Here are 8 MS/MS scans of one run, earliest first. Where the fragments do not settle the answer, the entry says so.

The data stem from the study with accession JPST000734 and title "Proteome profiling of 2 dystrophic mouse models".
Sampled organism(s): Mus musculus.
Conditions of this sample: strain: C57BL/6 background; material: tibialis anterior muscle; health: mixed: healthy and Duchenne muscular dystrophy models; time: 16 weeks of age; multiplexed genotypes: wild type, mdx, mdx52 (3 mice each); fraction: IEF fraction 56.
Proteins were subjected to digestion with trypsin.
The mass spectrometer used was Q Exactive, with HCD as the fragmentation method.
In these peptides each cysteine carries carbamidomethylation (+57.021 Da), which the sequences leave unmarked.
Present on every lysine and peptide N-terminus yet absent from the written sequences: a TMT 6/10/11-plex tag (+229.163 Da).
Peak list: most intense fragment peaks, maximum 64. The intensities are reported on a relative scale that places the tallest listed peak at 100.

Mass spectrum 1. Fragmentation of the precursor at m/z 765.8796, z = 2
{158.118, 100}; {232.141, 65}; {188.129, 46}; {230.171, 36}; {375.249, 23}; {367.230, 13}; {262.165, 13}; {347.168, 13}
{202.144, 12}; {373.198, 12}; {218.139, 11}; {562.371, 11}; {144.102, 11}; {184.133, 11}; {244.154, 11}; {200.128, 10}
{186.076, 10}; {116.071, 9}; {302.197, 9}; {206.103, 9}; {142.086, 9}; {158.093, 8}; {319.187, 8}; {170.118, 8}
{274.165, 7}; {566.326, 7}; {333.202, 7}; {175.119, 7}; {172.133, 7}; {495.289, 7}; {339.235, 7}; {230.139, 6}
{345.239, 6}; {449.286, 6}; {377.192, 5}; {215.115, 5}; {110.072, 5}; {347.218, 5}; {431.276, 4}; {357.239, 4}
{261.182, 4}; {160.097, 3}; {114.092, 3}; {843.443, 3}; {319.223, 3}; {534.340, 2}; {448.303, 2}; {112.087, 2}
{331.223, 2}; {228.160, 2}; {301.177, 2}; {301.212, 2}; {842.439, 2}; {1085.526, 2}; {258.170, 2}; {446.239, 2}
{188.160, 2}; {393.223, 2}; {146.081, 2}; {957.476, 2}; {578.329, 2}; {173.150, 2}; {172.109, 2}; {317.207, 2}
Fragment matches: 175.119 y1, 232.141 y2, 347.168 y3, 446.239 y4, 367.230 b1, 495.289 b2, 566.326 b3, 842.439 b5, 1085.526 b7, 158.093 y1-17, 215.115 y2-17, 339.235 a1, 110.072 immonium H, 112.087 immonium R-17, 230.171 whole tag
Likeliest peptide: HQAFENEVN[Deamidated]GR
Chance of being right: 0.99
Calculated monoisotopic mass: 1529.7426 Da; Precursor error: +1.4 ppm; Matched intensity: 29%; From protein: Spectrin alpha chain, erythrocytic 1 (Spta1, P08032); Protein positions: 1539-1549; Measured neutral mass: 1529.745 Da; Residues the ladder does not order: F4-E5, N6-E7

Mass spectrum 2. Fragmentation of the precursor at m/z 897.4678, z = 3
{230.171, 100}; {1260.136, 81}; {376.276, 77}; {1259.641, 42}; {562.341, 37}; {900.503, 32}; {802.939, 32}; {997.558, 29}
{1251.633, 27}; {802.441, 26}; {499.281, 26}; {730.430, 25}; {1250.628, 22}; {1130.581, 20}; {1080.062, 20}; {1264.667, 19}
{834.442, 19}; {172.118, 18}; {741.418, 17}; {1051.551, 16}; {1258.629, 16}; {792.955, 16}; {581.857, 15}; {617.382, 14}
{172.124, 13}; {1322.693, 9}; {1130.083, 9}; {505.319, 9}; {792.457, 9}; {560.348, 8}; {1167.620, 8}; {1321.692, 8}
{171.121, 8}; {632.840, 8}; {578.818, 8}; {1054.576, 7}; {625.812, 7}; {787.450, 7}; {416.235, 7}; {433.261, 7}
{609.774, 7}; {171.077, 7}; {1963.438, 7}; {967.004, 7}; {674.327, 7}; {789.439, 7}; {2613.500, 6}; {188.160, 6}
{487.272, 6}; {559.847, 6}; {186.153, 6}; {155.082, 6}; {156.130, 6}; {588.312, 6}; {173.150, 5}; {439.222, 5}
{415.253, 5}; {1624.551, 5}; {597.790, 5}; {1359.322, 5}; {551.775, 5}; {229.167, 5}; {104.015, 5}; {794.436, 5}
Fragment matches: 376.276 y1, 505.319 y2, 562.341 y3, 730.430 y5, 787.450 y6, 900.503 y7, 997.558 y8, 499.281 y8^2+, 1054.576 y9, 1167.620 y10, 1264.667 y11, 632.840 y11^2+, 1321.692 y12, 967.004 y18^2+, 416.235 b2, 230.171 whole tag, 1322.693 y12 isotope
Likeliest peptide: GETGP[Oxidation]AGRP[Oxidation]GEVGPP[Oxidation]GPP[Oxidation]GPAGEK
Chance of being right: 0.70
Also possible: another sequence or form, probability 0.30
Measured neutral mass: 2689.382 Da

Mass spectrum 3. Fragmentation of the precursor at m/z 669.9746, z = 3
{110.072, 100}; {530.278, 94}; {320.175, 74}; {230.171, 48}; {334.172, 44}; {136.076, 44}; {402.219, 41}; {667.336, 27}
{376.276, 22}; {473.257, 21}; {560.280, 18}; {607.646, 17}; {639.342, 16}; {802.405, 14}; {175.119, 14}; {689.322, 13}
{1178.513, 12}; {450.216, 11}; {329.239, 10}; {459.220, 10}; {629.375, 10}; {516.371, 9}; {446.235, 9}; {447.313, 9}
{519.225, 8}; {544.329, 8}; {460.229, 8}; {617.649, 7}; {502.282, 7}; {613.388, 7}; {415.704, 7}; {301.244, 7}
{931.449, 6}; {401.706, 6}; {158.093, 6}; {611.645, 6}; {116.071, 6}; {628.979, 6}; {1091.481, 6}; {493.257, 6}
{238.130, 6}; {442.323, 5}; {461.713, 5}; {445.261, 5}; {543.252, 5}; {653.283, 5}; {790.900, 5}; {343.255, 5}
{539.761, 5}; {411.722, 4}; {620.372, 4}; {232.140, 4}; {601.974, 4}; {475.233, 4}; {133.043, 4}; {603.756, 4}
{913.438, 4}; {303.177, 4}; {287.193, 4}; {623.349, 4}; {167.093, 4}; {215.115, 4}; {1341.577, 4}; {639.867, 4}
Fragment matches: 175.119 y1, 232.140 y2, 303.177 y3, 446.235 y4, 560.280 y5, 689.322 y6, 802.405 y7, 401.706 y7^2+, 931.449 y8, 1091.481 y9, 1178.513 y10, 1341.577 y11, 287.193 b1, 402.219 b2, 473.257 b3, 530.278 b4, 667.336 b5, 334.172 b5^2+, 415.704 b6^2+, 459.220 b7^2+, 603.756 b9^2+, 158.093 y1-17, 215.115 y2-17, 543.252 y5-17, 913.438 y8-18, 450.216 b7-18^2+, 445.261 a3, 502.282 a4, 639.342 a5, 110.072 immonium H, 133.043 immonium C(cam), 136.076 immonium Y, 230.171 whole tag
Likeliest peptide: GDAGHYSCEIENE[Methyl]AGR
Chance of being right: 0.90
Calculated monoisotopic mass: 2006.8955 Da; Precursor error: +3.2 ppm; Matched intensity: 68%; From protein: Titin (Ttn, A2ASS6); Protein positions: 6939-6954; Measured neutral mass: 2006.902 Da; Residues the ladder does not order: none

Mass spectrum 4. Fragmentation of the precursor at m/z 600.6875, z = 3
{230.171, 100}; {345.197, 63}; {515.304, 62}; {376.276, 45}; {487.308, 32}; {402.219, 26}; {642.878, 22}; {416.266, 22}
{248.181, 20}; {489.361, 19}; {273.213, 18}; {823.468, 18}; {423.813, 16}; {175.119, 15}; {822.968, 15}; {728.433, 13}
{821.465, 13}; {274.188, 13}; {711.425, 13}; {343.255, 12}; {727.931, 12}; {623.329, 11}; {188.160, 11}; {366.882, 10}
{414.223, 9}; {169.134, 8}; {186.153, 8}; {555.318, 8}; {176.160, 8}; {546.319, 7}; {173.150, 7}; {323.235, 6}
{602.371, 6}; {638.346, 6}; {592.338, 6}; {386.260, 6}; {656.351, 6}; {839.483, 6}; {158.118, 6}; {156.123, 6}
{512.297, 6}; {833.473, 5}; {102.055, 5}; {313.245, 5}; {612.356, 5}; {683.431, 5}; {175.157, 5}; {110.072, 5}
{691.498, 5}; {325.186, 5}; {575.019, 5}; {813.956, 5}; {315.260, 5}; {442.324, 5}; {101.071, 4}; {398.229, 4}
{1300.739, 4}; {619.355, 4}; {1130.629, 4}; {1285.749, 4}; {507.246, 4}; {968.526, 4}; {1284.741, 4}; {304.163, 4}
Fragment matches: 376.276 y1, 489.361 y2, 323.235 y3^2+, 416.266 y5^2+, 1284.741 y9, 642.878 y9^2+, 727.931 y11^2+, 345.197 b1, 402.219 b2, 515.304 b3, 612.356 b4, 711.425 b5, 839.483 b6, 968.526 b7, 821.465 b6-18, 487.308 a3, 683.431 a5, 325.186 int(PVQ), 101.071 immonium Q, 102.055 immonium E, 230.171 whole tag, 728.433 y11^2+ isotope, 1285.749 y9 isotope
Likeliest peptide: N[Deamidated]GLPVQEGERLK isolated at M+1
Chance of being right: 0.90
Calculated monoisotopic mass: 1798.0354 Da; Matched intensity: 59%; From protein: Myosin-binding protein C, slow-type (Mybpc1, A0A571BEN1); Protein positions: 454-465; Measured neutral mass: 1799.041 Da (M+1 peak); Residues the ladder does not order: G8-E9

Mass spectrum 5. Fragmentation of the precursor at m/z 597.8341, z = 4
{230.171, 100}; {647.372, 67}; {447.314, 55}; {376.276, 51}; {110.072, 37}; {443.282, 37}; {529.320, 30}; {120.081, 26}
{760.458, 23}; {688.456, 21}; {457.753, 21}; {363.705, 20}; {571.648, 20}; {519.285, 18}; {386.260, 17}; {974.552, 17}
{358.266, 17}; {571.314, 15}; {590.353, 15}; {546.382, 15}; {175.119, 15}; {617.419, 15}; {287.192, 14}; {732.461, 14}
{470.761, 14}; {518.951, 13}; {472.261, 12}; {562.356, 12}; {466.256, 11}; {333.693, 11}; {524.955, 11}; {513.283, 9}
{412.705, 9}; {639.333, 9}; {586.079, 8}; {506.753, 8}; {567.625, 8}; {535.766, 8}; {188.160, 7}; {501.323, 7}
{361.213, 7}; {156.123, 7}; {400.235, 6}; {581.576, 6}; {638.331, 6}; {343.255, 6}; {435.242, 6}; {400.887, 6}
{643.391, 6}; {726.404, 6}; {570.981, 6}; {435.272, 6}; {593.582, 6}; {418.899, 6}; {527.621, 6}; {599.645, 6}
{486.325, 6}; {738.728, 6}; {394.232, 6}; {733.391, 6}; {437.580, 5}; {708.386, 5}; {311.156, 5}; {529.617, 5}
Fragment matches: 376.276 y1, 447.314 y2, 546.382 y3, 617.419 y4, 688.456 y5, 400.235 y7^3+, 472.261 y9^3+, 287.192 b1, 386.260 b2, 443.282 b3, 590.353 b4, 647.372 b5, 760.458 b6, 974.552 b8, 412.705 y6-17^2+, 358.266 a2, 562.356 a4, 732.461 a6, 593.582 precursor-17^4+, 120.081 immonium F, 230.171 whole tag
Likeliest peptide: GVGFGLVDSEKDAAVAK with a calcium ion in place of two protons (+37.947 Da); the site is not settled
Chance of being right: 0.90
From protein: Calsequestrin-1 (Casq1, O09165); Protein positions: 103-119; Measured neutral mass: 2387.307 Da

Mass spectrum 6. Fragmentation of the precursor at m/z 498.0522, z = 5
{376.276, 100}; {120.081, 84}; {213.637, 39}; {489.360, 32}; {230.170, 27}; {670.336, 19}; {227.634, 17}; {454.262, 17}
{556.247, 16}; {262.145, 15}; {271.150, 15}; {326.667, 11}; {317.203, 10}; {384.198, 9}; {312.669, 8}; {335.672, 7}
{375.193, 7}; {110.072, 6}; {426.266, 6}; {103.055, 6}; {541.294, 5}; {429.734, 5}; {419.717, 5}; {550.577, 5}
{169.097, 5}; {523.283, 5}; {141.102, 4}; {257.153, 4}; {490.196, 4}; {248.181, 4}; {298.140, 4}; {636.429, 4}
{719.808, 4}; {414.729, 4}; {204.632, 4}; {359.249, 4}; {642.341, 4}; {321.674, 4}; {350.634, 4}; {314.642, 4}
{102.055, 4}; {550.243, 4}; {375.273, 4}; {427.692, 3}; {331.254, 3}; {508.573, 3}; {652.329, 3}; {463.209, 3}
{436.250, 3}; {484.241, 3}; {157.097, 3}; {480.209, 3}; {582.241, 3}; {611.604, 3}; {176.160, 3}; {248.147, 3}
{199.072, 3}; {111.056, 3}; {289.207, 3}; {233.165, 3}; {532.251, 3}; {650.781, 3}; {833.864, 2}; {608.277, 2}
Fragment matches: 376.276 y1, 489.360 y2, 636.429 y3, 317.203 b1, 454.262 b2, 227.634 b2^2+, 541.294 b3, 271.150 b3^2+, 670.336 b4, 335.672 b4^2+, 384.198 b5^2+, 419.717 b6^2+, 719.808 b11^2+, 833.864 b13^2+, 359.249 y1-17, 436.250 b2-18, 523.283 b3-18, 262.145 b3-18^2+, 652.329 b4-18, 326.667 b4-18^2+, 375.193 b5-18^2+, 289.207 a1, 426.266 a2, 642.341 a4, 141.102 int(PA-28), 169.097 int(PA), 298.140 int(EPA), 102.055 immonium E, 110.072 immonium H, 120.081 immonium F, 230.170 whole tag
Likeliest peptide: SHSEPAEFSAQLDPSFIK plus a calcium ion in place of two protons (+37.947 Da), site not determined
Chance of being right: 0.90
From protein: 3-mercaptopyruvate sulfurtransferase (Mpst, Q99J99); Protein positions: 147-164; Measured neutral mass: 2485.225 Da

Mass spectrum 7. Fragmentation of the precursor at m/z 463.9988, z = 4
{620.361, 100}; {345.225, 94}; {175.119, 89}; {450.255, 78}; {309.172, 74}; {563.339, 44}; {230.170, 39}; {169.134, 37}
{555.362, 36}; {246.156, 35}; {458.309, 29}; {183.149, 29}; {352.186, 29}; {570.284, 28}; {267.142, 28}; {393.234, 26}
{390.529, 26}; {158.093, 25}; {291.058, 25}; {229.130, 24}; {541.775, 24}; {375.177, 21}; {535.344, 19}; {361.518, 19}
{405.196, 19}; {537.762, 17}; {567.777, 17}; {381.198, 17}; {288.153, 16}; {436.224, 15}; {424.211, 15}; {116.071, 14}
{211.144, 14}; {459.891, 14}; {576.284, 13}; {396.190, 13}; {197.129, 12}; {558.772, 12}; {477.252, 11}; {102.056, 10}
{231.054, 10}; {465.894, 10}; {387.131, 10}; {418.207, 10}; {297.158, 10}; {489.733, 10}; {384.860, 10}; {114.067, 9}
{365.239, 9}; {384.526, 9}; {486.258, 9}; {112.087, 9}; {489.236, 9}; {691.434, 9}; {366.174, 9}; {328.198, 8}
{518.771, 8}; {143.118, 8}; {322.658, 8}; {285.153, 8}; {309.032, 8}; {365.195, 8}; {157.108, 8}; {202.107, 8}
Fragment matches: 175.119 y1, 246.156 y2, 345.225 y3, 458.309 y4, 555.362 y5, 405.196 y7^2+, 567.777 y10^2+, 393.234 b1, 450.255 b2, 563.339 b3, 620.361 b4, 157.108 y1-18, 158.093 y1-17, 229.130 y2-17, 328.198 y3-17, 396.190 y7-18^2+, 558.772 y10-18^2+, 365.239 a1, 535.344 a3, 169.134 int(VP-28), 183.149 int(PI-28), 197.129 int(VP), 211.144 int(PI), 102.056 immonium E, 112.087 immonium R-17, 230.170 whole tag
Likeliest peptide: YGLGVPVESEPIVAR, carrying a calcium ion in place of two protons (+37.947 Da) at an undetermined site
Chance of being right: 0.90
From protein: Titin (Ttn, A2ASS6); Protein positions: 31009-31023; Measured neutral mass: 1851.966 Da

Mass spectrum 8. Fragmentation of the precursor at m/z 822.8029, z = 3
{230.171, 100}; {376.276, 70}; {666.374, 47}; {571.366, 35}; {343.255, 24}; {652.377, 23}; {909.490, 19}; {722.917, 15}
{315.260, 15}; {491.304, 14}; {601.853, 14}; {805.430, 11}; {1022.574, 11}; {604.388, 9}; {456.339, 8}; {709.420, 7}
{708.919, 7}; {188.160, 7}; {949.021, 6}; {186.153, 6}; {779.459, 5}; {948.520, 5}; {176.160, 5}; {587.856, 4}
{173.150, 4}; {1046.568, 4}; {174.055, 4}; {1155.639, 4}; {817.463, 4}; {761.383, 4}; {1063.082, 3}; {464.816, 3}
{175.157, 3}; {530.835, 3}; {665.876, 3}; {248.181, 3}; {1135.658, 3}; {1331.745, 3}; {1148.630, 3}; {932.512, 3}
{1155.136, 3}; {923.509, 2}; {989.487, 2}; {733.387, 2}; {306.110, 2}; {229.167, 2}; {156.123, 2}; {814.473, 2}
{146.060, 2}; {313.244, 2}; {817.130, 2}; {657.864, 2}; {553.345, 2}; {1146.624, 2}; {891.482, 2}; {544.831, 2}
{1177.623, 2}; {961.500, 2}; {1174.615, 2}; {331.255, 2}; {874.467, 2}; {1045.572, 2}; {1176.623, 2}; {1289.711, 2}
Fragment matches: 376.276 y1, 491.304 y2, 604.388 y3, 909.490 y5, 1022.574 y6, 1135.658 y7, 948.520 y11^2+, 343.255 b1, 456.339 b2, 571.366 b3, 464.816 b4^2+, 544.831 b5^2+, 601.853 b6^2+, 1331.745 b7, 666.374 b7^2+, 722.917 b8^2+, 779.459 b9^2+, 805.430 y4-17, 891.482 y5-18, 761.383 y10-17^2+, 657.864 b7-17^2+, 315.260 a1, 817.130 precursor-17^3+, 306.110 int(SW[Dioxidation]), 230.171 whole tag, 817.463 precursor-17^3+ isotope, 949.021 y11^2+ isotope
Likeliest peptide: ILDKCNEIISW[Dioxidation]LDK
Chance of being right: 0.90
Calculated monoisotopic mass: 2465.3808 Da; Precursor error: +2.4 ppm; Matched intensity: 76%; From protein: Heat shock cognate 71 kDa protein (Hspa8, P63017); Protein positions: 570-583; Measured neutral mass: 2465.387 Da; Residues the ladder does not order: S10-W11